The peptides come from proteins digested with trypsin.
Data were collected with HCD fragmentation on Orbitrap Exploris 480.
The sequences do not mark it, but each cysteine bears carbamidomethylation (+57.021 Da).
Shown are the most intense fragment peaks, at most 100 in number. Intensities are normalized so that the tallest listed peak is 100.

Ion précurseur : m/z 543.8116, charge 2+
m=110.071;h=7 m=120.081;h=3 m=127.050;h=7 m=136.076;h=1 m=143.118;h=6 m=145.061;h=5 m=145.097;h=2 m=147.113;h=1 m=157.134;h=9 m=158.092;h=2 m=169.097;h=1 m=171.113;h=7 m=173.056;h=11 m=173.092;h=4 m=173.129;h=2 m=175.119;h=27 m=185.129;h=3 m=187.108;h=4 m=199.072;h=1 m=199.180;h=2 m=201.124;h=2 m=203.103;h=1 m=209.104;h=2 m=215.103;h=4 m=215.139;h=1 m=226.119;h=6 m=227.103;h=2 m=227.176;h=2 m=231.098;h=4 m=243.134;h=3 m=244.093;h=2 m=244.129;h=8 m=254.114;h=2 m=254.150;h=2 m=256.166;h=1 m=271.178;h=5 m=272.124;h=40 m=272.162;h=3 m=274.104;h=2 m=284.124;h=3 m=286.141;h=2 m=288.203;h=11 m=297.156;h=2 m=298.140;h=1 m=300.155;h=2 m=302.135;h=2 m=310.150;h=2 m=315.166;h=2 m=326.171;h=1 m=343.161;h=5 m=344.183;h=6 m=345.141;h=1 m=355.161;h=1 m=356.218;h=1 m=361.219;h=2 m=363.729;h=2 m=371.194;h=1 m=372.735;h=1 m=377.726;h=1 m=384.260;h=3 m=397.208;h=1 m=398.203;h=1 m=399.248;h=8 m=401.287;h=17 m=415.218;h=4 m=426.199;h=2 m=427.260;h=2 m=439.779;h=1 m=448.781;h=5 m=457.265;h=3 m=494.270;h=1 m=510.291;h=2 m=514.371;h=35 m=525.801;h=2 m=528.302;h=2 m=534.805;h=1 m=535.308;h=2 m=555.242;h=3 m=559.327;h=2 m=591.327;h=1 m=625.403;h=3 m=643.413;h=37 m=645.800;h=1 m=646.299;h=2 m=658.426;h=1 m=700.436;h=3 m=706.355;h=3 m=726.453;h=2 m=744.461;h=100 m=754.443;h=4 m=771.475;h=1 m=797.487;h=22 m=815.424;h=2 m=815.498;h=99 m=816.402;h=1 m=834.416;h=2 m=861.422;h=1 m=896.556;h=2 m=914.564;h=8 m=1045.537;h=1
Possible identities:
#1 GDVATELLIR | 99%
Modifications: none
Formula: C47H83N13O16
Calculated monoisotopic mass: 1085.6081 Da
Precursor error: +0.5 ppm
Matched intensity: 84%
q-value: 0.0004
Neutral mass: 1085.609 Da
Peptide ends: one end was not made by the enzyme
Order taken from the database: G1-D2
Fragment assignments: 143.118 internal-VA-CO | 145.061 a2 | 145.097 internal-AT-CO | 158.092 y1-NH3 | 171.113 internal-VA | 173.056 b2 | 173.092 internal-AT | 175.119 y1 | 187.108 internal-DV-CO | 199.180 internal-LL-CO | 203.103 internal-TE-CO | 215.103 internal-DV | 215.139 internal-EL-CO | 227.176 internal-LL | 231.098 internal-TE | 243.134 internal-EL | 244.129 a3 | 254.114 b3-H2O | 254.150 internal-VAT-H2O | 271.178 y2-NH3 | 272.124 b3 | 272.162 internal-VAT | 284.124 internal-ATE-H2O | 286.141 internal-DVA | 288.203 y2 | 302.135 internal-ATE | 315.166 a4 | 326.171 internal-TEL-H2O | 343.161 b4 | 344.183 internal-TEL | 356.218 internal-ELL | 363.729 y6-H2O 2+ | 372.735 y6 2+ | 384.260 y3-NH3 | 399.248 y7-H2O 2+ | 401.287 y3 | 415.218 internal-ATEL | 426.199 b5-H2O | 448.781 y8-H2O 2+ | 457.265 internal-TELL | 514.371 y4 | 534.805 parent-H2O 2+ | 535.308 parent-H2O 2+ M+1 | 555.242 b6-H2O | 625.403 y5-H2O | 643.413 y5 | 726.453 y6-H2O | 744.461 y6 | 797.487 y7-H2O | 815.498 y7 | 896.556 y8-H2O | 914.564 y8